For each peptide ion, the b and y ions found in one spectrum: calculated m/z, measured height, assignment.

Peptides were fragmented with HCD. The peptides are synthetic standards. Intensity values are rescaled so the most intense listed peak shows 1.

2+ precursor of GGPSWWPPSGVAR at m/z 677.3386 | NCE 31
> 175.119/0.06 [y1+]
> 212.103/0.02 [b3+]
> 299.135/0.03 [b4+]
> 342.195/0.02 [y7++]
> 485.214/0.06 [b5+]
> 489.278/0.01 [y5+]
> 586.331/0.06 [y6+]
> 620.317/0.01 [y11++]
> 671.294/0.06 [b6+]
> 683.383/1.00 [y7+]
> 869.463/0.40 [y8+]
> 1055.542/0.07 [y9+]
> 1142.574/0.03 [y10+]

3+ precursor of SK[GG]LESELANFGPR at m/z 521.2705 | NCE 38
> 175.119/0.53 [y1+]
> 272.172/0.21 [y2+]
> 329.193/0.79 [y3+]
> 330.177/0.07 [b2+]
> 331.174/0.04 [y6++]
> 443.261/0.14 [b3+]
> 476.262/0.71 [y4+]
> 572.304/0.15 [b4+]
> 590.305/1.00 [y5+]
> 659.336/0.14 [b5+]
> 661.342/0.80 [y6+]
> 774.426/0.19 [y7+]
> 788.378/0.43 [b6+]
> 901.463/0.10 [b7+]

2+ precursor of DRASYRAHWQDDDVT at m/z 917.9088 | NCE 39
> 110.071/0.87 [imm(H)]
> 272.135/0.36 [b2+]
> 343.172/0.13 [b3+]
> 479.236/0.21 [b8++]
> 572.276/0.21 [b9++]
> 593.268/0.09 [b5+]
> 636.305/0.35 [b10++]
> 693.819/0.98 [b11++]
> 749.369/0.09 [b6+]
> 751.332/1.00 [b12++]
> 808.845/0.89 [b13++]
> 820.406/0.11 [b7+]
> 860.395/0.23 [y14++]

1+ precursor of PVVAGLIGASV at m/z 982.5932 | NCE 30
> 197.128/0.29 [b2+]
> 205.118/0.03 [y2+]
> 296.197/0.47 [b3+]
> 333.177/0.02 [y4+]
> 367.234/0.26 [b4+]
> 424.255/0.57 [b5+]
> 446.261/0.07 [y5+]
> 537.340/1.00 [b6+]
> 559.345/0.02 [y6+]
> 616.366/0.02 [y7+]
> 650.424/0.22 [b7+]
> 687.404/0.03 [y8+]
> 707.445/0.11 [b8+]
> 778.482/0.09 [b9+]
> 786.472/0.01 [y9+]
> 865.514/0.04 [b10+]